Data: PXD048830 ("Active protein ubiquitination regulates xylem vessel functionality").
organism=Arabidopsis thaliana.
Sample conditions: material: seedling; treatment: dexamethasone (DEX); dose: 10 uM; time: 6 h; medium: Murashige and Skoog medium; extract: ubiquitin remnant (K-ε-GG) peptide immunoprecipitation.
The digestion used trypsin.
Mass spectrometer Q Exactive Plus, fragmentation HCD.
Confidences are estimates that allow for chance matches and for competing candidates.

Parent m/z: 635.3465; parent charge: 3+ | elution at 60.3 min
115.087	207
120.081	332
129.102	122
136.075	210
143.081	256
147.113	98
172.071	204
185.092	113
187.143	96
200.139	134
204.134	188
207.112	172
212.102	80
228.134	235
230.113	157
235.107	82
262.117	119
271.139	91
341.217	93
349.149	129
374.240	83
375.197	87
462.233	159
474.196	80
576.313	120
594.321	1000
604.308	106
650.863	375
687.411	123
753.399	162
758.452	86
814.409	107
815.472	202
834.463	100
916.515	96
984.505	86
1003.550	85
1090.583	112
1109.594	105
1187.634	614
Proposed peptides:
* AASFNIIPSSTGAAK(+114.04)AVGK, very strong, 99%
PTMs: a diglycine remnant of ubiquitin on K15
Calculated monoisotopic mass: 1903.0163 Da
Error: +0.7 ppm
Intensity explained: 82%
Precursor neutral mass: 1903.018 Da
Residues the ladder does not order: F4-I6, A14-K15, A16-V17
Peaks accounted for:
147.113: y1
204.134: y2
374.240: y4
687.411: y6
758.452: y7
815.472: y8
916.515: y9
1003.550: y10
1090.583: y11
1187.634: y12
594.321: y12++
650.863: y13++
143.081: b2
230.113: b3
604.308: b6
129.102: y1-H2O
212.102: b3-H2O
474.196: b5-NH3
115.087: a2
576.313: a6
185.092: int. PS
200.139: int. NI-CO
207.112: int. SF-CO
228.134: int. NI
235.107: int. SF
262.117: int. FN
341.217: int. NII
349.149: int. SFN
462.233: int. SFNI
120.081: imm(F)